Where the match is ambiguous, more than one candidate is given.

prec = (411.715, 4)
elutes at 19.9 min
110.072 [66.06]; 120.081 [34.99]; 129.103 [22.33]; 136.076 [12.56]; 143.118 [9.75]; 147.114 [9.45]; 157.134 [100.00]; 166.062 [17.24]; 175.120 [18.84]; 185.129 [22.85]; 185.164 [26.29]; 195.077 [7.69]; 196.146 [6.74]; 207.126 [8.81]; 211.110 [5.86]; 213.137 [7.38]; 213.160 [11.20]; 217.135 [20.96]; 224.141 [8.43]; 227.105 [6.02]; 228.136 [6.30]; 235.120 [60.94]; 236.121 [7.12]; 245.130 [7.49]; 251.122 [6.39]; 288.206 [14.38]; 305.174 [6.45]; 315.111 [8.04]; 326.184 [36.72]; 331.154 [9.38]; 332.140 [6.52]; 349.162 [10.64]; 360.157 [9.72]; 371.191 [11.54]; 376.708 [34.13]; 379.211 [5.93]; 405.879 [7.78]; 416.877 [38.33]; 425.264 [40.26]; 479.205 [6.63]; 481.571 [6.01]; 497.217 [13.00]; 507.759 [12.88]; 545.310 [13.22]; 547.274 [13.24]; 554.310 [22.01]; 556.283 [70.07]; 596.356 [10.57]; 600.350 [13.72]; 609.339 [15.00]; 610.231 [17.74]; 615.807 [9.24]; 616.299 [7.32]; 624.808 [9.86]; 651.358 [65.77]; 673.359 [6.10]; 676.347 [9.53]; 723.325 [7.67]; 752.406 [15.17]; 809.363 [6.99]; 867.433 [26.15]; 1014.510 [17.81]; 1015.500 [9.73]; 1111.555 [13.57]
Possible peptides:
- ALNPHPFDTPEHLR: 99%
Molecular formula: C74H110N22O21
Calculated monoisotopic mass: 1642.8216 Da
Cleavages seen: 11 of 13
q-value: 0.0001
From protein: C_GCAxxG_C_C family probable redox protein (SAMN02745219_02990, A0A1M6KWE7)
Protein positions: 109-122
Residues the ladder does not order: A1-L2, N3-P4
Annotated peaks:
110.072 → imm H
120.081 → imm F
157.134 → a2
175.120 → y1
185.129 → b2
207.126 → PH-CO internal
213.137 → y3++
217.135 → PF-CO internal
227.105 → PE internal
228.136 → LN internal
235.120 → PH internal
245.130 → PF internal
288.206 → y2
326.184 → y5++
349.162 → NPH internal
360.157 → PFD internal
371.191 → y9+++
376.708 → y6++
416.877 → y10+++
425.264 → y3
497.217 → HPFD internal
507.759 → y8++
547.274 → y9-H2O++
554.310 → y4
556.283 → y9++
615.807 → y10-H2O++
616.299 → y10-NH3++
624.808 → y10++
651.358 → y5
752.406 → y6
867.433 → y7
1014.510 → y8
1111.555 → y9

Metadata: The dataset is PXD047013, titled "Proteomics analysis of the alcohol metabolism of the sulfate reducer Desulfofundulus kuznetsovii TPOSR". The sample was prepared from Desulfofundulus sp. TPOSR. The sample: strain: TPOSR (DSM 110707); genome: GCF_011393055.1; material: cells; treatment: lactate (20 mM) as electron donor; time: mid-exponential phase. Protease used: trypsin. Which instrument and fragmentation? Orbitrap Exploris 480 and HCD.